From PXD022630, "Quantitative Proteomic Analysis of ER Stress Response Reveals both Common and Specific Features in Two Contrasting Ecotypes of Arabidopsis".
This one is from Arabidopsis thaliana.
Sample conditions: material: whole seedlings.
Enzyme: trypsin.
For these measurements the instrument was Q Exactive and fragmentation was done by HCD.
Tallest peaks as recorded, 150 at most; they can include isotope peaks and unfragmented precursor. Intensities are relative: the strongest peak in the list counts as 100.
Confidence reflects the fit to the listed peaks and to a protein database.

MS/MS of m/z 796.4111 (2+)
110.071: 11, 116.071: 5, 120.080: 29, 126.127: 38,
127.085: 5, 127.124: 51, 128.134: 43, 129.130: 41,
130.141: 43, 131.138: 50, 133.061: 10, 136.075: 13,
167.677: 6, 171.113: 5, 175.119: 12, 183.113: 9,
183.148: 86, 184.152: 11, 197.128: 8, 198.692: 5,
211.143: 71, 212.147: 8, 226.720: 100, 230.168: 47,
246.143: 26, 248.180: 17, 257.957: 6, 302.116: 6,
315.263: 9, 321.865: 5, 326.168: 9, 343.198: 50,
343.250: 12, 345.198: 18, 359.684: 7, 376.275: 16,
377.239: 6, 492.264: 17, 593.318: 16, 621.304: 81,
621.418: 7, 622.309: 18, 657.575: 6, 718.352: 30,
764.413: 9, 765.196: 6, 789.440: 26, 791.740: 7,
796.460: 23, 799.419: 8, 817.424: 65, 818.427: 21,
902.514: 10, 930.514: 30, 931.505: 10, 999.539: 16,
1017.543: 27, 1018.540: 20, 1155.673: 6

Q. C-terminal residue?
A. Asparagine (N)

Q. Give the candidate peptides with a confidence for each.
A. (tmt)-DFEPVLSMTPLN
Confidence: 99%

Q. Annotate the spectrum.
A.
133.06	y1
246.14	y2
343.20	y3
345.20	b1
492.26	b2
621.30	b3
718.35	b4
817.42	b5
930.51	b6
1017.54	b7
326.17	y3-NH3
799.42	b5-H2O
999.54	b7-H2O
593.32	a3
789.44	a5
902.51	a6
183.15	internal-PL-CO
197.13	internal-PV
211.14	internal-PL
120.08	imm. F
230.17	tag ion
126.13	tag reporter
127.12	tag reporter
128.13	tag reporter
129.13	tag reporter
130.14	tag reporter
131.14	tag reporter
184.15	internal-PL-CO isotope
212.15	internal-PL isotope
622.31	b3 isotope
818.43	b5 isotope
931.51	b6 isotope
1018.54	b7 isotope

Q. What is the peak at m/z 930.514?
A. The annotation at m/z 930.514 is b6, which stands for the first 6 residues (DFEPVL), charge 1+.

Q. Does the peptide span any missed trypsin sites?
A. It has none.